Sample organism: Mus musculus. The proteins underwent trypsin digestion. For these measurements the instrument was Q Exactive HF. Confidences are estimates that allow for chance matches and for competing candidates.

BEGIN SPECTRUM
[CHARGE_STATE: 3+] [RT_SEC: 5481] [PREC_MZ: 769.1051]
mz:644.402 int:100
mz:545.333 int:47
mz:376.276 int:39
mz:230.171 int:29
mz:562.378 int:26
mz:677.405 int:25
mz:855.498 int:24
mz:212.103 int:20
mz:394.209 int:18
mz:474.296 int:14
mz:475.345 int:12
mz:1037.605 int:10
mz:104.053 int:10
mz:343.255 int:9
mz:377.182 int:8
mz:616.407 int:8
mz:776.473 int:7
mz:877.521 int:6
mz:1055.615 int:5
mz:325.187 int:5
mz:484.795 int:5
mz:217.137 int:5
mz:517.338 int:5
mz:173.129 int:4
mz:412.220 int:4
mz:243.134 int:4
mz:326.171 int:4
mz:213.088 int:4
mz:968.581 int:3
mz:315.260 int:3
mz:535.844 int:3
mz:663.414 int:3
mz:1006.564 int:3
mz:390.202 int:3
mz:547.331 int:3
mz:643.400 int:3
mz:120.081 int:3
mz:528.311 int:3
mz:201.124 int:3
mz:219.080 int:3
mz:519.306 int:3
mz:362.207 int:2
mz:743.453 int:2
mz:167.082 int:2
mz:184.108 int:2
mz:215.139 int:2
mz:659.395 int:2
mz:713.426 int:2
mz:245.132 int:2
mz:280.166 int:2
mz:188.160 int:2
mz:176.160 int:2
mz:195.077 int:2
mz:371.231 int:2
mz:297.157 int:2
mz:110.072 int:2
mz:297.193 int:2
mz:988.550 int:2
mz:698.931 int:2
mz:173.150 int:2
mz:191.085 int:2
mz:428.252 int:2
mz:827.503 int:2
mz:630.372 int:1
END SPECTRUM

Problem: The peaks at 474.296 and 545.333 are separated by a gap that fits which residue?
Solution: The residue matching the gap of 71.037 is alanine (A), residue mass 71.037.

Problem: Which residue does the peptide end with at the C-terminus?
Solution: Lysine [K].

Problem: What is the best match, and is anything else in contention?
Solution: [TMT6plex]-LMAVPNLSMLETVDSVK[TMT6plex]
ID confidence: 0.99
Not ruled out: n/a

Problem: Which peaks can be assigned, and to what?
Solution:
* 104.053 = M immonium
* 173.129 = int. LS-CO
* 184.108 = int. PN-CO
* 191.085 = int. SM-CO
* 201.124 = int. LS
* 212.103 = int. PN
* 215.139 = int. LE-CO
* 217.137 = int. ML-CO
* 219.080 = int. SM
* 230.171 = whole tag
* 243.134 = int. LE
* 245.132 = int. ML
* 315.260 = a1
* 325.187 = int. PNL
* 343.255 = b1
* 376.276 = y1
* 412.220 = int. PNLS
* 474.296 = b2
* 475.345 = y2
* 517.338 = a3
* 545.333 = b3
* 562.378 = y3
* 616.407 = a4
* 644.402 = b4
* 659.395 = y4-H2O
* 677.405 = y4
* 776.473 = y5
* 827.503 = a6
* 855.498 = b6
* 877.521 = y6
* 968.581 = b7
* 988.550 = y7-H2O
* 1006.564 = y7
* 1037.605 = b8-H2O
* 1055.615 = b8

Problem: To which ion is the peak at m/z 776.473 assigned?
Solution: The peak at m/z 776.473 is y5: the last 5 residues (VDSVK), charge 1+.

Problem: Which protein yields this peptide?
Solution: Pyridoxal phosphate homeostasis protein (Plpbp, Q9Z2Y8), residues 105 to 121.